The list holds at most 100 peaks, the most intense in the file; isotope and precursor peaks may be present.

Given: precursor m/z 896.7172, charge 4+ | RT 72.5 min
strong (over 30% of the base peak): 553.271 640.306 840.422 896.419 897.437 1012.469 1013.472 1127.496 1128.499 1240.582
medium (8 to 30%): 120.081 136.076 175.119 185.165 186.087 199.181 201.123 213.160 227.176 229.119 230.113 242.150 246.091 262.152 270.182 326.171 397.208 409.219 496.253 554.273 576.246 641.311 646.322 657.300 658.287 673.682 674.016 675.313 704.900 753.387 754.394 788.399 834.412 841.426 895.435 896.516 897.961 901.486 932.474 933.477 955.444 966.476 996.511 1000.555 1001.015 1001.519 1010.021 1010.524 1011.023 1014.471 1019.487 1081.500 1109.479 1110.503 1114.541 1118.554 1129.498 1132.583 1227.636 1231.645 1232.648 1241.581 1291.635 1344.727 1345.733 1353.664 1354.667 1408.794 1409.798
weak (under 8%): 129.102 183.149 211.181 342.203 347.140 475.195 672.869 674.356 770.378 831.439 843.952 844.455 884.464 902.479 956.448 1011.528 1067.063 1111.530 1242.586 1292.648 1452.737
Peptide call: MNTQTVLIVSPHAQLAEQGLVILDGDSLSGSFSR
Conf.: 0.99
Precursor error: +1.3 ppm
Matched intensity: 67%
Bonds covered: 23 of 33
Taxon: Dehalobacter restrictus
Order taken from the database: M1-N2, S10-G19
Annotated peaks: 1127.496 y11 | 1012.469 y10 | 640.306 y6 | 1240.582 y12 | 1128.499 y11 M+1 | 840.422 y8 | 553.271 y5 | 1013.472 y10 M+1 | 1010.524 b19²⁺ M+1 | 1353.664 y13 | 1241.581 y12 M+1 | 753.387 y7 | 1010.021 b19²⁺ | 120.081 immonium F | 641.311 y6 M+1 | 246.091 b2 | 955.444 y9 | 1129.498 y11 M+2 | 841.426 y8 M+1 | 185.165 VL-CO internal | 1354.667 y13 M+1 | 270.182 GLV internal | 657.300 b6-H2O | 199.181 LI-CO internal | 213.160 VL internal | 227.176 LI internal | 175.119 y1 | 1011.023 b19²⁺ M+2 | 1001.519 b19-H2O²⁺ M+1 | 554.273 y5 M+1 | 409.219 y3 | 1109.479 y11-H2O | 201.123 TV internal | 675.313 b6 | 788.399 b7 | 496.253 y4 | 1001.015 b19-H2O²⁺ | 1014.471 y10 M+2 | 576.246 b5 | 230.113 TQ internal | 262.152 y2 | 1000.555 b9 | 242.150 QL internal | 229.119 LD internal | 754.394 y7 M+1 | 901.486 b8 | 658.287 b6-NH3 | 347.140 b3 | 475.195 b4 | 770.378 b7-H2O | 956.448 y9 M+1 | 1452.737 y14 | 1242.586 y12 M+2 | 843.952 b16-H2O²⁺ | 844.455 b16-H2O²⁺ M+1 | 342.203 ILD internal | 884.464 b8-NH3 | 1011.528 b19²⁺ M+3
Further peaks fit a co-eluting peptide: NAGADVISTDIGIATPLDAPELM(ox)AYR/3 at m/z 897.45, with 186.087 b2 | 895.435 y7 | 966.476 y8 | 1081.500 y9 | 1114.541 b12 | 1291.635 y11

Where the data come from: The sample under study is from Dehalobacter restrictus. The proteins were cleaved with trypsin. Instrument: Orbitrap Exploris 480, HCD.